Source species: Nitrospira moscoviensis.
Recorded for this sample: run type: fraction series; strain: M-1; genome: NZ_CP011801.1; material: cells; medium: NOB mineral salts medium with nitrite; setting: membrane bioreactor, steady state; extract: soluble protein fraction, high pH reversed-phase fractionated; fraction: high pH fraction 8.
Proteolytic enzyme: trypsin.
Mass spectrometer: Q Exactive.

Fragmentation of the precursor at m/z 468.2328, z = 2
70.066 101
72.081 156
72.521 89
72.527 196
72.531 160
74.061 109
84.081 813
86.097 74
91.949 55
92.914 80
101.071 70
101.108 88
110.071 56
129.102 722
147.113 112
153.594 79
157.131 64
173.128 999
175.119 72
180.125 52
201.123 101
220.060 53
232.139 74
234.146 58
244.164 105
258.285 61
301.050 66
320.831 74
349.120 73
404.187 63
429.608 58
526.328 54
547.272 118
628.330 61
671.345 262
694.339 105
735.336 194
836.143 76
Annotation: V immonium 72.081 | a1 74.061 | L/I immonium 86.097 | a2 173.128 | y1 175.119 | b2 201.123 | y2 232.139 | y6-CH4SO 671.345 | y6 735.336
What it could be:
#1 TVNEM(+15.99)IGR: highly likely
Elemental formula: C37H66N12O14S | Precursor mass error: -3.4 ppm | Share of listed intensity explained: 35% | Observed mass: 934.451 Da | Residues the ladder does not order: T1-V2, N3-I6